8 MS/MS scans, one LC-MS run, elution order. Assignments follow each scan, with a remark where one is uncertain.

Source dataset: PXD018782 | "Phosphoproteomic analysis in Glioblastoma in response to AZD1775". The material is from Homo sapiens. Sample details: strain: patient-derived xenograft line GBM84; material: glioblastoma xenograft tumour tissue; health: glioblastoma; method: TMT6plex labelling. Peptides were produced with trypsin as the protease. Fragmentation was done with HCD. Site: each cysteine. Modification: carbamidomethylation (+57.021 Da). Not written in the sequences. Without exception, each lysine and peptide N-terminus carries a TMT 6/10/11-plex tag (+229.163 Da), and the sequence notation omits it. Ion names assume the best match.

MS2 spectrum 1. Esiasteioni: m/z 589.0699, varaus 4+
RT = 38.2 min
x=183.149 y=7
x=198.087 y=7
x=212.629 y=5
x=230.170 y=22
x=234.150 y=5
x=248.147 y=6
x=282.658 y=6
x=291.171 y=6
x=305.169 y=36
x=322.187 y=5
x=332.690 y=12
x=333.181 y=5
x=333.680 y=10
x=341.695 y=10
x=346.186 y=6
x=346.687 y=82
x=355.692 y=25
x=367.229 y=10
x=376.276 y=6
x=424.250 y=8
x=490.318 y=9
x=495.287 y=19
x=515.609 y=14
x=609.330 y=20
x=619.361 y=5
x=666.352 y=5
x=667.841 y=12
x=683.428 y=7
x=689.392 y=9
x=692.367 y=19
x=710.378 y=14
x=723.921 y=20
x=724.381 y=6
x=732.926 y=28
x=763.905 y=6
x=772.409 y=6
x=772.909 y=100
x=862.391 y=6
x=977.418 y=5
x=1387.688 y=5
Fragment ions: 376.276 [y1]; 490.318 [y2]; 619.361 [y3]; 862.391 [y4]; 977.418 [y5]; 667.841 [y6^2]; 724.381 [y7^2]; 772.909 [y8^2]; 515.609 [y8^3]; 367.229 [b1]; 424.250 [b2]; 212.629 [b2^2]; 495.287 [b3]; 248.147 [b3^2]; 609.330 [b4]; 305.169 [b4^2]; 710.378 [b5]; 355.692 [b5^2]; 763.905 [y8-H2O^2]; 692.367 [b5-H2O]; 346.687 [b5-H2O^2]; 683.428 [internal PIKD]; 230.170 [tag ion]
Candidate sequences:
- HGANTVPIKDY(ph)ENK: 0.99
Elemental formula: C93[13C]12H169N23[15N]3O32P
Monoisotopic mass: 2352.2447 Da
Matched intensity: 74%
Source protein: Protein jagged-1 (JAG1, P78504)

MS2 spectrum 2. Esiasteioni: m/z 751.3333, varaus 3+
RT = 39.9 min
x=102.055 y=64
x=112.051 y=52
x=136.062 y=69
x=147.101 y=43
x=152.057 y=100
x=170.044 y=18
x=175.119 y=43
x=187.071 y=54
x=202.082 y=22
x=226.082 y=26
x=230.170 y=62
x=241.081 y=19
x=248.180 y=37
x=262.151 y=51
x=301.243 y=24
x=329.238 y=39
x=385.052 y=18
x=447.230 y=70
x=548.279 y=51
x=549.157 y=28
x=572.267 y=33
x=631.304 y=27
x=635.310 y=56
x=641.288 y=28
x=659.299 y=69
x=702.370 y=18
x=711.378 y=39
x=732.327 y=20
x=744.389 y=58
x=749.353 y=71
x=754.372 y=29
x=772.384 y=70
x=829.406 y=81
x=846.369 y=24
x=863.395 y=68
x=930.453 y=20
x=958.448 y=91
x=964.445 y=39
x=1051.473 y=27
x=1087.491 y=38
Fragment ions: 175.119 [y1]; 262.151 [y2]; 447.230 [y4]; 548.279 [y5]; 635.310 [y6]; 749.353 [y7]; 863.395 [y8]; 964.445 [y9]; 1051.473 [y10]; 329.238 [b1]; 572.267 [b2]; 659.299 [b3]; 772.384 [b4]; 829.406 [b5]; 958.448 [b6]; 1087.491 [b7]; 732.327 [y7-NH3]; 846.369 [y8-NH3]; 641.288 [b3-H2O]; 754.372 [b4-H2O]; 301.243 [a1]; 631.304 [a3]; 744.389 [a4]; 930.453 [a6]; 187.071 [internal GE]; 202.082 [internal NS]; 102.055 [imm E]; 230.170 [tag ion]
Candidate sequences:
- VY(ph)SLGEENSTNNSTGQSR: 0.90
Elemental formula: C85[13C]4H144N26[15N]O39P
Monoisotopic mass: 2250.9957 Da
Matched intensity: 74%
Source protein: Vang-like protein 2 (VANGL2, Q9ULK5)

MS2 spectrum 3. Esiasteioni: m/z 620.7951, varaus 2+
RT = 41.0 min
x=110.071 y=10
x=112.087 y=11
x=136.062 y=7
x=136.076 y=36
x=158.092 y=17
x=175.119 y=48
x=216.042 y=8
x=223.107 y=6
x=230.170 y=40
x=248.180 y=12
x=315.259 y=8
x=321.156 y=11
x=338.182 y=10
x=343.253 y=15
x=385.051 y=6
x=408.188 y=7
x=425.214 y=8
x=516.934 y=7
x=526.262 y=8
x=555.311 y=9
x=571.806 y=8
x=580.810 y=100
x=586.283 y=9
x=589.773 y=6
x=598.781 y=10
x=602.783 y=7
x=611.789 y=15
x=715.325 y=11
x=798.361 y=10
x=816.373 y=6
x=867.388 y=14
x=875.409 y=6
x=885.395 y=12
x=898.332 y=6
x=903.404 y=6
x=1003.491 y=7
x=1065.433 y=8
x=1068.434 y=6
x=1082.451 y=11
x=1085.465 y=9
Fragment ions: 175.119 [y1]; 338.182 [y2]; 425.214 [y3]; 526.262 [y4]; 898.332 [y6]; 343.253 [b1]; 586.283 [b2]; 715.325 [b3]; 816.373 [b4]; 903.404 [b5]; 158.092 [y1-NH3]; 321.156 [y2-NH3]; 408.188 [y3-NH3]; 798.361 [b4-H2O]; 885.395 [b5-H2O]; 315.259 [a1]; 875.409 [a5]; 571.806 [precursor-H3PO4^2]; 611.789 [precursor-H2O^2]; 112.087 [imm R-NH3]; 136.076 [imm Y]; 216.042 [imm Y(ph)]; 230.170 [tag ion]
Candidate sequences:
- LY(ph)ETSYR: 0.99
Elemental formula: C50[13C]4H83N11[15N]O19P
Monoisotopic mass: 1239.5740 Da
Matched intensity: 58%
Source protein: General transcription factor 3C polypeptide 4 (GTF3C4, Q9UKN8)

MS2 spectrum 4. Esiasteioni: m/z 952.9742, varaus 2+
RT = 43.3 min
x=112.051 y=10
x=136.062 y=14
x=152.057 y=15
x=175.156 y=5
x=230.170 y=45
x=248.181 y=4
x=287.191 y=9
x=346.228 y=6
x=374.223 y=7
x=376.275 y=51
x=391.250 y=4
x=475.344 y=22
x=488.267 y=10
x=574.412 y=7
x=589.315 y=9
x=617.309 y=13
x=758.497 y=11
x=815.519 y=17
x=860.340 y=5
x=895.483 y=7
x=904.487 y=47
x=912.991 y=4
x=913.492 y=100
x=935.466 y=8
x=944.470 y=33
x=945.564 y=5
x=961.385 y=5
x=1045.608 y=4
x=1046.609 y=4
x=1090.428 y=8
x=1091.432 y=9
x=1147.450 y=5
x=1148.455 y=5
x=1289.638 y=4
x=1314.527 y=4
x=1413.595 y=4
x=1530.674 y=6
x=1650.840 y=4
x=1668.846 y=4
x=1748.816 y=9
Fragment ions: 376.275 [y1]; 475.344 [y2]; 574.412 [y3]; 758.497 [y5]; 815.519 [y6]; 1045.608 [y8]; 287.191 [b1]; 374.223 [b2]; 488.267 [b3]; 617.309 [b4]; 860.340 [b5]; 961.385 [b6]; 1090.428 [b7]; 1147.450 [b8]; 346.228 [a2]; 589.315 [a4]; 230.170 [tag ion]; 1046.609 [y8+i]; 1091.432 [b7+i]; 1148.455 [b8+i]
Candidate sequences:
- GSNEY(ph)TEGPSVVK: 0.99
Elemental formula: C74[13C]8H132N17[15N]2O30P
Monoisotopic mass: 1903.9334 Da
Matched intensity: 46%
Source protein: Protein sprouty homolog 1 (SPRY1, O43609)

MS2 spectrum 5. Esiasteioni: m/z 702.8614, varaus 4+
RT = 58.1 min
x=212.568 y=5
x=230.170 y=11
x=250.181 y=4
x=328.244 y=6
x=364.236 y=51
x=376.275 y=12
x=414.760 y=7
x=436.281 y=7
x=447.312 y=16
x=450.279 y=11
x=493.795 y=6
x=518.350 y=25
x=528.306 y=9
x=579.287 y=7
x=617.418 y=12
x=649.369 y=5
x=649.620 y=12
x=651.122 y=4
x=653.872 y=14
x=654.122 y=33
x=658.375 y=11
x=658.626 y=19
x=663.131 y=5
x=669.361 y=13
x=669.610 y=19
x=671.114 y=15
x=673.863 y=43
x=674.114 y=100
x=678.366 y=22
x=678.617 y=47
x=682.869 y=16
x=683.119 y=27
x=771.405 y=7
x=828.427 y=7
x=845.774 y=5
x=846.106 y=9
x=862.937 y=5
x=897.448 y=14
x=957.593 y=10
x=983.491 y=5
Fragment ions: 376.275 [y1]; 447.312 [y2]; 518.350 [y3]; 617.418 [y4]; 957.593 [y8]; 771.405 [y12^2]; 828.427 [y13^2]; 250.181 [b2^2]; 364.236 [b4^2]; 414.760 [b5^2]; 450.279 [b6^2]; 493.795 [b7^2]; 862.937 [y14-H3PO4^2]; 528.306 [b8-H3PO4^2]; 678.366 [precursor-H3PO4^4]; 230.170 [tag ion]; 678.617 [precursor-H3PO4^4+i]
Candidate sequences:
- LRLDTASS(ph)NGY(ph)QRPGSVVAAK: 0.95
Elemental formula: C109[13C]8H198N32[15N]2O41P2
Monoisotopic mass: 2807.4138 Da
Matched intensity: 40%
Source protein: Rho GTPase-activating protein 42 (ARHGAP42, A6NI28)

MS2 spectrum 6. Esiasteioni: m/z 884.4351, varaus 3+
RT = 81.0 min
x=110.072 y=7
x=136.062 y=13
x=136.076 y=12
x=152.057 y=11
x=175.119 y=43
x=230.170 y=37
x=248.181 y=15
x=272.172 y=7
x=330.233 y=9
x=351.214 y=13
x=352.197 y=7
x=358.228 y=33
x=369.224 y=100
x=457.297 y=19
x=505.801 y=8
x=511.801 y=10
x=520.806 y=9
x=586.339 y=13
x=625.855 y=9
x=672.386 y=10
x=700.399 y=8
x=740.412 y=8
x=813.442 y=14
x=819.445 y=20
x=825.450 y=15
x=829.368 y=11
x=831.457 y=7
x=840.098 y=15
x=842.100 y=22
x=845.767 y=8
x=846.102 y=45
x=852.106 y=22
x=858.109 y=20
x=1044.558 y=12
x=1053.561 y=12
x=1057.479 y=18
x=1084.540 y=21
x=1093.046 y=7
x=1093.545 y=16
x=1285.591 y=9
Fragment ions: 175.119 [y1]; 272.172 [y2]; 369.224 [y3]; 358.228 [b1]; 457.297 [b2]; 586.339 [b3]; 829.368 [b4]; 1057.479 [b6]; 1285.591 [b8]; 351.214 [y3-H2O]; 352.197 [y3-NH3]; 520.806 [y8-H3PO4^2]; 1093.046 [b15-H3PO4^2]; 330.233 [a1]; 136.076 [imm Y]; 230.170 [tag ion]; 1093.545 [b15-H3PO4^2+i]
Candidate sequences:
- QVEY(ph)LDLDLDSGKST(ph)PPR: 0.70
- QVEY(ph)LDLDLDS(ph)GKSTPPR: 0.20
- QVEY(ph)LDLDLDSGKS(ph)TPPR: 0.10
Source protein: GRB2-associated-binding protein 1 (GAB1, Q13480)

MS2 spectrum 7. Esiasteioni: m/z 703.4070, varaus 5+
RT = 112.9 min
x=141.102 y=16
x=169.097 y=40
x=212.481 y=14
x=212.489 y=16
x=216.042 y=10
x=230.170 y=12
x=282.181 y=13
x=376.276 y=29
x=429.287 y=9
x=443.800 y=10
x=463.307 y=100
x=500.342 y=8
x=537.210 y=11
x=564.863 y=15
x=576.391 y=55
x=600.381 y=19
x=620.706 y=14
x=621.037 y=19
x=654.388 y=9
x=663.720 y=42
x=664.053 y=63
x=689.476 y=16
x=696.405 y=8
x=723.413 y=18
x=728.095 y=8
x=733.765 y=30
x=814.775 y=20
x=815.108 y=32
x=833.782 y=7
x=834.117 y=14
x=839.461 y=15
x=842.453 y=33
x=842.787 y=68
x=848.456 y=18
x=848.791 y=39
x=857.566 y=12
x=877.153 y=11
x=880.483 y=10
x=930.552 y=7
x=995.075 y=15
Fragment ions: 376.276 [y1]; 463.307 [y2]; 576.391 [y3]; 689.476 [y4]; 857.566 [y6]; 429.287 [y6^2]; 443.800 [b3^2]; 500.342 [b4^2]; 564.863 [b5^2]; 600.381 [b6^2]; 723.413 [b8^2]; 930.552 [b10^2]; 620.706 [b10^3]; 995.075 [b11^2]; 663.720 [b11^3]; 733.765 [b13^3]; 814.775 [b14^3]; 848.456 [b15^3]; 141.102 [internal PA-CO]; 169.097 [internal PA]; 282.181 [internal LPA]; 216.042 [imm Y(ph)]; 230.170 [tag ion]; 621.037 [b10^3+i]; 664.053 [b11^3+i]; 815.108 [b14^3+i]; 848.791 [b15^3+i]
Candidate sequences:
- KLWLEAMDGKEPIY(ph)TLPAIISK: 0.95
Elemental formula: C150[13C]16H271N30[15N]4O43PS
Monoisotopic mass: 3511.9941 Da
Matched intensity: 75%
Source protein: Rho GTPase-activating protein 42 (ARHGAP42, A6NI28)

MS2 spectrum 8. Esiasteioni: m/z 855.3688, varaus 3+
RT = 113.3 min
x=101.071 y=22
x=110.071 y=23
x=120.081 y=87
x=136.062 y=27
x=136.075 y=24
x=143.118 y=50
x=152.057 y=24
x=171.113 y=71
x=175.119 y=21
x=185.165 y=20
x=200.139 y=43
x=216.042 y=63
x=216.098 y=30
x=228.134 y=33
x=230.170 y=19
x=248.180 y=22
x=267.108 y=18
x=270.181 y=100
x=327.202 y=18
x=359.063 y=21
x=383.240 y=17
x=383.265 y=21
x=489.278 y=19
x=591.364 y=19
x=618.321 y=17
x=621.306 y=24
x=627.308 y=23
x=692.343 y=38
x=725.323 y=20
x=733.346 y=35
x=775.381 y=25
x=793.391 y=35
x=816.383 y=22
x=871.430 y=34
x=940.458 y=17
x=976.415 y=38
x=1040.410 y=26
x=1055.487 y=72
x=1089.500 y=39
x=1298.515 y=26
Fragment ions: 175.119 [y1]; 489.278 [y4]; 618.321 [y5]; 733.346 [y6]; 1040.410 [y8]; 621.306 [b3]; 692.343 [b4]; 793.391 [b5]; 940.458 [b6]; 1055.487 [b7]; 1298.515 [b8]; 816.383 [y7-CH4SO]; 976.415 [y8-CH4SO]; 1089.500 [y9-CH4SO]; 775.381 [b5-H2O]; 120.081 [imm F]; 136.075 [imm Y]; 216.042 [imm Y(ph)]; 230.170 [tag ion]
Candidate sequences:
- EDFATFDY(ph)ILCM(ox)DESNLR: 0.99
Elemental formula: C105[13C]4H164N24[15N]O40PS2
Monoisotopic mass: 2563.0851 Da
Matched intensity: 50%
Source protein: Low molecular weight phosphotyrosine protein phosphatase (ACP1, P24666)